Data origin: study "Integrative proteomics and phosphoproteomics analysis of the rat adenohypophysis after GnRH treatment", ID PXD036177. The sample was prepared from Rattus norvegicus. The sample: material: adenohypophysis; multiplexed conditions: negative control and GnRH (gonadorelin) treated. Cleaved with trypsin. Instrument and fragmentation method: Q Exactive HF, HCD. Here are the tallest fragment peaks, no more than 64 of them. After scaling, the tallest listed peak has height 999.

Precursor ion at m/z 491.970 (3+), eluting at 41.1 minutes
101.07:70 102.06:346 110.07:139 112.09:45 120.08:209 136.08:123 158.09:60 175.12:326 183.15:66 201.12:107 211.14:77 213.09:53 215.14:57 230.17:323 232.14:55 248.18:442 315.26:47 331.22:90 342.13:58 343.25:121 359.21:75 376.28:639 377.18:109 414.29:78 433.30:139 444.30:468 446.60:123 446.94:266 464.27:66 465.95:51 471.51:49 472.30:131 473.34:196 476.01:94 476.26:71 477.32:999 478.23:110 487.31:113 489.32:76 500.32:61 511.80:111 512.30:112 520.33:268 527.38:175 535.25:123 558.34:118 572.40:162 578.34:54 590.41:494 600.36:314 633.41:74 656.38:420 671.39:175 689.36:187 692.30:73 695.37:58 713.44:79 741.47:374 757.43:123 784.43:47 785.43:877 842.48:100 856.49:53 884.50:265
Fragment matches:
ion	m/z
y1 +K(+229.16)	376.28
y2 +T	477.32
y3 +L	590.41
b1 +(+229.16)-T	331.22
b2 +L	444.30
b4 +PD	656.38
b5 +E	785.43
b6 +V	884.50
y3-H2O	572.40
a5	757.43
int. PDE	342.13
imm E	102.06
intact tag	230.17
Putative IDs:
1. (+229.16)-TLPDEVLTK(+229.16): 99%
Modifications: a TMT 6/10/11-plex tag on the N-terminus and a TMT 6/10/11-plex tag on K9; Molecular formula: C61[13C]8H118N12[15N]2O20; Calculated mass: 1472.8856 Da; Intensity explained: 46%; Cleavages seen: 7 of 8; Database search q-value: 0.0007; Protein's organism: Rattus norvegicus